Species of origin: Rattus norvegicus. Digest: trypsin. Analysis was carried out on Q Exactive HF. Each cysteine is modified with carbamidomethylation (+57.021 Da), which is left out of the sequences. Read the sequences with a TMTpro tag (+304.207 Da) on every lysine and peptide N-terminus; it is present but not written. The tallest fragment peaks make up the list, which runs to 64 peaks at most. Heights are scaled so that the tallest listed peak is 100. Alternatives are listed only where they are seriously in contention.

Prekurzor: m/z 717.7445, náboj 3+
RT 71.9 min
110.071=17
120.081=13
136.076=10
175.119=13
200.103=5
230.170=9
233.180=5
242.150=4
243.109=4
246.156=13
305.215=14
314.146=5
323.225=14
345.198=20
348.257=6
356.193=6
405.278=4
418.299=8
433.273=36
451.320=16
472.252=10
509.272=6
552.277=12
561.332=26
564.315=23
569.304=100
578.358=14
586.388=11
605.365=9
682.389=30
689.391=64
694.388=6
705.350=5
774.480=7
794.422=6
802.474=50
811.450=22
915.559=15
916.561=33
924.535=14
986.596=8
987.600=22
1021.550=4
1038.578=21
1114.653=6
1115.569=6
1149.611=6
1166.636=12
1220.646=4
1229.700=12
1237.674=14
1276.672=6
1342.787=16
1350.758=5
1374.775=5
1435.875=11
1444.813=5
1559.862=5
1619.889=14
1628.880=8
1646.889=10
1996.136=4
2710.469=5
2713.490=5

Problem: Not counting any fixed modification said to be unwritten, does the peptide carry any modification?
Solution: No, none.

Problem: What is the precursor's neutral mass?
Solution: M = (m/z − 1.00728) × 3 = 2150.212 Da.

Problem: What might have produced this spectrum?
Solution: QQQLLAQNLQLPPEAR 0.99

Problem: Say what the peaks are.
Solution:
175.119 → y1
200.103 → int(AQ)
242.150 → int(QL)
243.109 → int(QN)
246.156 → y2
305.215 → intact tag
314.146 → int(AQN)
356.193 → int(QNL)
405.278 → a1
433.273 → b1
472.252 → y4
552.277 → y5-NH3
561.332 → b2
569.304 → y5
682.389 → y6
689.391 → b3
774.480 → a4
802.474 → b4
915.559 → b5
986.596 → b6
1114.653 → b7

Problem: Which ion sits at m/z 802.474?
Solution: Peak m/z 802.474 -> b4: the first 4 residues (QQQL), charge 1+.

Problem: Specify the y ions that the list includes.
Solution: y1, y2, y4, y5 and y6.

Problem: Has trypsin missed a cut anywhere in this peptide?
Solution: Zero.

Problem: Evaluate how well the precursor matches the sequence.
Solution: Taking 717.7450 as the calculated m/z, the error equals -0.7 ppm.